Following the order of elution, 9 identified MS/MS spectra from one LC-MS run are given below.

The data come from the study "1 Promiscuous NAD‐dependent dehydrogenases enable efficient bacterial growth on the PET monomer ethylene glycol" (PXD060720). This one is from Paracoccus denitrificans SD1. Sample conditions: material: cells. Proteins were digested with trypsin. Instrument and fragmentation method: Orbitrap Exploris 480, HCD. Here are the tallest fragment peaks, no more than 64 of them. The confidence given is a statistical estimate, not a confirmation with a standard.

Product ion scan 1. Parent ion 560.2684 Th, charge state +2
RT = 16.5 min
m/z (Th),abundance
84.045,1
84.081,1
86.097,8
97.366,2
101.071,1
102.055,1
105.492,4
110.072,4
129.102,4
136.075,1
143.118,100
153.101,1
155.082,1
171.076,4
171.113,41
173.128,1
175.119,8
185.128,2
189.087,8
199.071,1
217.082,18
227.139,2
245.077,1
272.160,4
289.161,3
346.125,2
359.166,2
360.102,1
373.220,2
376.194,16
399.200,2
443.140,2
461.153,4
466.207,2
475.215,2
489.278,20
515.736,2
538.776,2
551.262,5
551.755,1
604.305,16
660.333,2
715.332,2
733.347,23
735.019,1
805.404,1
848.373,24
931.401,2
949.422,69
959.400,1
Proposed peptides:
1. AVTDEDLSNR, almost certain
Formula: C44H74N14O20
Monoisotopic mass: 1118.5204 Da
Neutral mass: 1118.522 Da
Residues the ladder does not order: A1-V2
Peaks accounted for:
| m/z | ion |
|---|---|
| 143.118 | a2 |
| 949.422 | y8 |
| 171.113 | b2 |
| 848.373 | y7 |
| 733.347 | y6 |
| 489.278 | y4 |
| 217.082 | internal-TD |
| 376.194 | y3 |
| 604.305 | y5 |
| 175.119 | y1 |
| 86.097 | imm L/I |
| 189.087 | internal-TD-CO |
| 551.262 | parent-H2O++ |
| 272.160 | b3 |
| 461.153 | internal-TDED |
| 289.161 | y2 |
| 475.215 | y8++ |
| 346.125 | internal-TDE |
| 715.332 | y6-H2O |
| 359.166 | y3-NH3 |
| 466.207 | y8-H2O++ |
| 102.055 | imm E |
| 360.102 | internal-DED |
| 245.077 | internal-DE |
| 551.755 | parent-NH3++ |
| 84.045 | imm E-H2O |
| 153.101 | b2-H2O |
| 199.071 | internal-TD-H2O |

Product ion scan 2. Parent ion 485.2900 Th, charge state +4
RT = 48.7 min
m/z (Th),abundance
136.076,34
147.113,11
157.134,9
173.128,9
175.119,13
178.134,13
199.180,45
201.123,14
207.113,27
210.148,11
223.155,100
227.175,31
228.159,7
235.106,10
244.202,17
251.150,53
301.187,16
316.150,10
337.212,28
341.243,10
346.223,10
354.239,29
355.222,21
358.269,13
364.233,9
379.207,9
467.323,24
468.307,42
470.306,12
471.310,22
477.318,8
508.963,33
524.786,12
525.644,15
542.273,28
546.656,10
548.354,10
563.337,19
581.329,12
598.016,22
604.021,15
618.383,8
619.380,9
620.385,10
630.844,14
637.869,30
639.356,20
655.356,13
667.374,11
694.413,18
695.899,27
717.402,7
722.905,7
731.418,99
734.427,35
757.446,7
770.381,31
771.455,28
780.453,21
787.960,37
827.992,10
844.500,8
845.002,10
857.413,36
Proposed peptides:
1. HILIAIGGRPQRPDIPGK, highly likely
Formula: C87H148N28O22
Monoisotopic mass: 1937.1323 Da
Neutral mass: 1937.131 Da
Residues the ladder does not order: H1-I2, G7-D14, P16-G17
Peaks accounted for:
| m/z | ion |
|---|---|
| 223.155 | a2 |
| 731.418 | y14++ |
| 251.150 | b2 |
| 787.960 | y15++ |
| 508.963 | b14+++ |
| 695.899 | y13++ |
| 598.016 | b17+++ |
| 639.356 | y12++ |
| 563.337 | y16+++ |
| 301.187 | y3 |
| 525.644 | y15+++ |
| 630.844 | y12-NH3++ |
| 147.113 | y1 |
| 548.354 | b5 |
| 346.223 | b3-H2O |
| 845.002 | y16++ M+1 |
| 546.656 | b15+++ |
| 364.233 | b3 |
| 477.318 | b4 |
| 844.500 | y16++ |
| 722.905 | y14-NH3++ |
Looks chimeric with: LSDIYGFR/2 at m/z 485.75, with y1 175.119, b2 201.123, b3 316.150, y3 379.207, y4 542.273, y5 655.356, y6 770.381, y7 857.413

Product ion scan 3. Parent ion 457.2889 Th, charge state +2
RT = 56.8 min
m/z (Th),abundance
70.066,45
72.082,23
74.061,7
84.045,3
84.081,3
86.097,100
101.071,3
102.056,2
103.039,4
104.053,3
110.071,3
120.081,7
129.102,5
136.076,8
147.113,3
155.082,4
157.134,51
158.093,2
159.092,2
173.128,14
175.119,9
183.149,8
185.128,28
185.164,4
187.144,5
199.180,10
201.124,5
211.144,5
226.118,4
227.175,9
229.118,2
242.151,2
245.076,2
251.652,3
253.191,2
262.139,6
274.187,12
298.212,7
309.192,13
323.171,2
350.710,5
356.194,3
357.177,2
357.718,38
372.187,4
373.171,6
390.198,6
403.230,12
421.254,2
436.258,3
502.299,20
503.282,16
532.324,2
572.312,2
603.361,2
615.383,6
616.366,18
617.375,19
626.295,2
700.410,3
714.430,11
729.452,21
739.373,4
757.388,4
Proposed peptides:
1. ALLLLQDK, almost certain
Formula: C42H76N10O12
Monoisotopic mass: 912.5644 Da
Neutral mass: 912.563 Da
Residues the ladder does not order: A1-L2
Peaks accounted for:
| m/z | ion |
|---|---|
| 86.097 | imm L/I |
| 157.134 | a2 |
| 185.128 | b2 |
| 729.452 | y6 |
| 616.366 | y5 |
| 503.282 | y4 |
| 199.180 | internal-LL-CO |
| 227.175 | internal-LL |
| 298.212 | b3 |
| 262.139 | y2 |
| 373.171 | y3-NH3 |
| 390.198 | y3 |
| 129.102 | y1-H2O |
| 372.187 | y3-H2O |
| 84.081 | imm K-NH3 |
| 147.113 | y1 |
| 101.071 | imm Q |
| 84.045 | imm Q-NH3 |
| 242.151 | internal-LQ |
| 357.177 | internal-LQD |
Looks chimeric with: LPPGAYGTIVEVR/3 at m/z 457.93, with y1 175.119, b2 211.144, y2 274.187, y3 403.230, b5 436.258, y4 502.299, y5 615.383, b8 757.388

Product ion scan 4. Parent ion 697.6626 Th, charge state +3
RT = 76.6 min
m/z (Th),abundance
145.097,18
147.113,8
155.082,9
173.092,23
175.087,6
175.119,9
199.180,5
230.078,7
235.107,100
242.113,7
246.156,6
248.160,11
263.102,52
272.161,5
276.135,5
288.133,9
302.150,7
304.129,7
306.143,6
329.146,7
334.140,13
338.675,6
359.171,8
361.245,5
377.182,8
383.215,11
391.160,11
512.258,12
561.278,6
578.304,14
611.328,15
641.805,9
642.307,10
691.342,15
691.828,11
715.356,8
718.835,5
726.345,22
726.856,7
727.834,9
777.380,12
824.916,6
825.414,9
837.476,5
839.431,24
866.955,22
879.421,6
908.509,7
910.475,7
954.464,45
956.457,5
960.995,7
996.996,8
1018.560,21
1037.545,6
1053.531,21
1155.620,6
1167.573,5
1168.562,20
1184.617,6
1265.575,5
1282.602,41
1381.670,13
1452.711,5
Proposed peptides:
1. DFAGFTAVNDVDLDVEHAR, almost certain
Formula: C91H135N25O32
Monoisotopic mass: 2089.9705 Da
Neutral mass: 2089.966 Da
Residues the ladder does not order: D1-F2
Peaks accounted for:
| m/z | ion |
|---|---|
| 235.107 | a2 |
| 263.102 | b2 |
| 954.464 | y8 |
| 1282.602 | y11 |
| 839.431 | y7 |
| 173.092 | internal-TA |
| 726.345 | y6 |
| 1053.531 | y9 |
| 1168.562 | y10 |
| 145.097 | internal-TA-CO |
| 691.342 | y12++ |
| 611.328 | y5 |
| 334.140 | b3 |
| 1381.670 | y12 |
| 512.258 | y4 |
| 777.380 | y14++ |
| 383.215 | y3 |
| 391.160 | b4 |
| 642.307 | y11++ M+1 |
| 155.082 | internal-TA-H2O |
| 641.805 | y11++ |
| 175.119 | y1 |
| 377.182 | internal-AGFT |
| 230.078 | internal-ND |
| 329.146 | internal-VND |
| 726.856 | y13++ |
| 879.421 | y16++ |
| 246.156 | y2 |
| 306.143 | a3 |
| 1265.575 | y11-NH3 |
| 1452.711 | y13 |
| 276.135 | internal-FAG |
| 272.161 | internal-TAV |

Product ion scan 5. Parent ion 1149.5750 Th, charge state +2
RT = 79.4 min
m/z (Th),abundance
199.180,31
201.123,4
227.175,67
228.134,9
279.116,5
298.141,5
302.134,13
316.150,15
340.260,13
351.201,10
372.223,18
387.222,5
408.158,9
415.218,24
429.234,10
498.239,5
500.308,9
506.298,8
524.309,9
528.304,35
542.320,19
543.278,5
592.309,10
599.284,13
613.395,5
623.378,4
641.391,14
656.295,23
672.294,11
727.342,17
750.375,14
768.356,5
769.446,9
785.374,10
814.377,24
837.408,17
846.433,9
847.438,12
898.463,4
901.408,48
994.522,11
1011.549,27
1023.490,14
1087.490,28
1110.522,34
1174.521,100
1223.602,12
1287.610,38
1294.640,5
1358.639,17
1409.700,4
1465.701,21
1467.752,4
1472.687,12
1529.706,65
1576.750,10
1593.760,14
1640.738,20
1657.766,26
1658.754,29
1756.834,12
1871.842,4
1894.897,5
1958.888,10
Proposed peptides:
1. ILISDVQGNAISWSSAGTM[Oxidation]GFK, almost certain
Formula: C101H160N26O33S
Monoisotopic mass: 2297.1362 Da
Neutral mass: 2297.135 Da
Residues the ladder does not order: S4-D5, A16-G17, G20-K22
Peaks accounted for:
| m/z | ion |
|---|---|
| 1174.521 | y11 |
| 227.175 | b2 |
| 1529.706 | y15 |
| 901.408 | y9 |
| 1287.610 | y12 |
| 1110.522 | y11-CH4SO |
| 199.180 | a2 |
| 1087.490 | y10 |
| 1011.549 | b10 |
| 1657.766 | y16 |
| 415.218 | internal-ISDV |
| 814.377 | y8 |
| 1465.701 | y15-CH4SO |
| 1640.738 | y16-NH3 |
| 542.320 | b5 |
| 837.408 | y9-CH4SO |
| 727.342 | y7 |
| 1358.639 | y13 |
| 316.150 | internal-ISD |
| 750.375 | y8-CH4SO |
| 1593.760 | y16-CH4SO |
| 1023.490 | y10-CH4SO |
| 641.391 | b6 |
| 340.260 | b3 |
| 302.134 | internal-SDV |
| 599.284 | y5 |
| 1756.834 | y17 |
| 1223.602 | y12-CH4SO |
| 1472.687 | y14 |
| 994.522 | b10-NH3 |
| 592.309 | y6-CH4SO |
| 429.234 | internal-LISD |
| 351.201 | y3 |
| 1958.888 | y19 |
| 228.134 | internal-VQ |
| 524.309 | b5-H2O |
| 769.446 | b7 |
| 498.239 | y4 |
| 1294.640 | y13-CH4SO |
| 1894.897 | y19-CH4SO |
| 298.141 | internal-ISD-H2O |
| 613.395 | a6 |
| 623.378 | b6-H2O |
| 201.123 | internal-IS |
| 1467.752 | b14-NH3 |

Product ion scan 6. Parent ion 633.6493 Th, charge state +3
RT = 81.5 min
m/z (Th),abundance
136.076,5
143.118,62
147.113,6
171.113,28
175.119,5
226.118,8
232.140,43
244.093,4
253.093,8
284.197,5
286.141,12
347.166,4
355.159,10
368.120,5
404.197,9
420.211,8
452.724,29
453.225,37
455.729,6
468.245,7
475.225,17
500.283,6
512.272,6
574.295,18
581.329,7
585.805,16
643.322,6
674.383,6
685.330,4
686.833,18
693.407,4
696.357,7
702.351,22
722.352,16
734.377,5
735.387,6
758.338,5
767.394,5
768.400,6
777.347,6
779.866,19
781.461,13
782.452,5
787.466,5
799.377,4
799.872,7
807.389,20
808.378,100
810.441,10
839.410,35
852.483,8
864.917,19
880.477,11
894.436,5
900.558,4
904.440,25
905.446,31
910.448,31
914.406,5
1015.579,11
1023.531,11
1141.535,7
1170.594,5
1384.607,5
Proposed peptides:
1. GIIGDASDFLAHQVGADGR, almost certain
Formula: C81H127N25O28
Monoisotopic mass: 1897.9282 Da
Neutral mass: 1897.926 Da
Residues the ladder does not order: G1-I2, G15-A16
Peaks accounted for:
| m/z | ion |
|---|---|
| 808.378 | y16++ |
| 143.118 | a2 |
| 232.140 | y2 |
| 839.410 | y8 |
| 910.448 | y9 |
| 171.113 | b2 |
| 702.351 | y7 |
| 864.917 | y17++ |
| 779.866 | y15++ |
| 574.295 | y6 |
| 686.833 | y13++ |
| 475.225 | y5 |
| 585.805 | y11++ |
| 722.352 | y14++ |
| 286.141 | internal-IGD |
| 1023.531 | y10 |
| 420.211 | y8++ |
| 799.872 | y16-NH3++ |
| 512.272 | y10++ |
| 643.322 | y12++ |
| 455.729 | y9++ |
| 284.197 | b3 |
| 175.119 | y1 |
| 1170.594 | y11 |
| 799.377 | y16-H2O++ |
| 244.093 | internal-GDA |
| 347.166 | y3 |
| 685.330 | y7-NH3 |
Looks chimeric with: IPQELLDALPPAEAYEK/3 at m/z 633.00, with y1 147.113, b4 468.245, b5 581.329, y7 807.389, b8 880.477, y8 904.440

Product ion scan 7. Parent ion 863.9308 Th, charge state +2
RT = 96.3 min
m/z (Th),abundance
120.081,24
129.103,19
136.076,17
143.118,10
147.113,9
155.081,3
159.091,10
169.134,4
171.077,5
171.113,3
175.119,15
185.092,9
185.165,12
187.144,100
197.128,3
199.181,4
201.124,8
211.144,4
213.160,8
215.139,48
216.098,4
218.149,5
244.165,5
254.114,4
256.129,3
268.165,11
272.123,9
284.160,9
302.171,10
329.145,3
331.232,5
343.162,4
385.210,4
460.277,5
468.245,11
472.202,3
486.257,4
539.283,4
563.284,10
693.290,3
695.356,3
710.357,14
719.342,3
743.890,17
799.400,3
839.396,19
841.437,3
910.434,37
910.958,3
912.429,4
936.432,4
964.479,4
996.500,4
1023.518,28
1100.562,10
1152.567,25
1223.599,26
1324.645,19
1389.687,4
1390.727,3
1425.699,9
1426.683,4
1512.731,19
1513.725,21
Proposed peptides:
1. TLSTTAELAEFCELAK, highly likely
Neutral mass: 1725.847 Da
Peaks accounted for:
| m/z | ion |
|---|---|
| 187.144 | a2 |
| 215.139 | b2 |
| 910.434 | y8 |
| 1023.518 | y9 |
| 1223.599 | y11 |
| 1152.567 | y10 |
| 120.081 | imm F |
| 1513.725 | y14 M+1 |
| 1512.731 | y14 |
| 129.103 | y1-H2O |
| 1324.645 | y12 |
| 839.396 | y7 |
| 710.357 | y6 |
| 302.171 | b3 |
| 563.284 | y5 |
| 284.160 | b3-H2O |
| 147.113 | y1 |
| 1425.699 | y13 |
| 201.124 | y2-NH3 |
| 460.277 | y4 |
| 331.232 | y3 |
| 218.149 | y2 |
| 486.257 | b5-H2O |
| 385.210 | b4-H2O |
| 197.128 | b2-H2O |

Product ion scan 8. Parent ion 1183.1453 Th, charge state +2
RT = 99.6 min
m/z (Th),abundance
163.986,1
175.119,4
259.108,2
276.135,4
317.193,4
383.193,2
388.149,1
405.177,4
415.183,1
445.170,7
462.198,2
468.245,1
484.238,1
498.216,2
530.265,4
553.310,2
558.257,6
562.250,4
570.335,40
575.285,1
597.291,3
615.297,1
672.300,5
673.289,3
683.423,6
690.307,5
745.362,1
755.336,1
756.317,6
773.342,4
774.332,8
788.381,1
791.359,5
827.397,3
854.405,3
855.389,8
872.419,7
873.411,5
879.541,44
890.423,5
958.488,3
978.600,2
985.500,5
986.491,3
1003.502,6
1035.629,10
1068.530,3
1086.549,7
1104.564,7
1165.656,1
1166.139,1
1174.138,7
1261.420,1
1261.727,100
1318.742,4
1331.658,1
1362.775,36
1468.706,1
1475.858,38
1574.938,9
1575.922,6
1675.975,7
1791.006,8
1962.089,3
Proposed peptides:
1. QFEGLDTVLTPEGVPVIPGVAAR, almost certain
Formula: C107H173N27O33
Monoisotopic mass: 2364.2689 Da
Neutral mass: 2364.276 Da
Residues the ladder does not order: Q1-F2, P11-E12, P15-V16, P18-V20
Peaks accounted for:
| m/z | ion |
|---|---|
| 1261.727 | y13 |
| 879.541 | y9 |
| 570.335 | y6 |
| 1475.858 | y15 |
| 1362.775 | y14 |
| 1035.629 | y11 |
| 1574.938 | y16 |
| 1791.006 | y18 |
| 774.332 | b7-NH3 |
| 445.170 | b4-NH3 |
| 1174.138 | parent-H2O++ |
| 1675.975 | y17 |
| 872.419 | b8-H2O |
| 1086.549 | b10-H2O |
| 1104.564 | b10 |
| 683.423 | y7 |
| 558.257 | b5-NH3 |
| 1003.502 | b9 |
| 890.423 | b8 |
| 873.411 | b8-NH3 |
| 690.307 | b6 |
| 985.500 | b9-H2O |
| 791.359 | b7 |
| 672.300 | b6-H2O |
| 175.119 | y1 |
| 773.342 | b7-H2O |
| 405.177 | b3 |
| 317.193 | y3 |
| 276.135 | b2 |
| 673.289 | b6-NH3 |
| 986.491 | b9-NH3 |
| 259.108 | b2-NH3 |
| 553.310 | y6-NH3 |
| 462.198 | b4 |
| 383.193 | internal-PEGV |
| 978.600 | y10 |
| 575.285 | b5 |
| 388.149 | b3-NH3 |
| 415.183 | internal-EGLD |

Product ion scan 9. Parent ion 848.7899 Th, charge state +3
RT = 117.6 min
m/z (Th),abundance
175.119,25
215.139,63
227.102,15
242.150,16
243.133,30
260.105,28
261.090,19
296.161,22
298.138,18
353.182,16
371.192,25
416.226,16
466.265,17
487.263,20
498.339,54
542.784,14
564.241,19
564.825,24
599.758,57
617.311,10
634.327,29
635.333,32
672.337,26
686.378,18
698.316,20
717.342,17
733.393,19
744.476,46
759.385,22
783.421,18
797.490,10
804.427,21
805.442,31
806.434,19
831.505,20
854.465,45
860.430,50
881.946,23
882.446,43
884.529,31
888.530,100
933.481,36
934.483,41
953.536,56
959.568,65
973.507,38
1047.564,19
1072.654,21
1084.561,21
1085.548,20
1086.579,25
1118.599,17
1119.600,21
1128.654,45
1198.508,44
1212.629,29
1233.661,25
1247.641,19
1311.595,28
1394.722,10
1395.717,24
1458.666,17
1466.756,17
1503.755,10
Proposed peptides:
1. VPTLSVGEAVMQMELAGSPLLVFR, highly likely
Formula: C114H190N28O33S2
Monoisotopic mass: 2543.3492 Da
Neutral mass: 2543.348 Da
Residues the ladder does not order: V1-E8, M13-E14, P19-F23
Peaks accounted for:
| m/z | ion |
|---|---|
| 888.530 | y8 |
| 959.568 | y9 |
| 953.536 | b10 |
| 744.476 | y6 |
| 854.465 | b9 |
| 1212.629 | b12 |
| 175.119 | y1 |
| 371.192 | internal-ELAG |
| 1084.561 | b11 |
| 1072.654 | y10 |
| 831.505 | y7 |
| 783.421 | b8 |
| 242.150 | internal-LAG |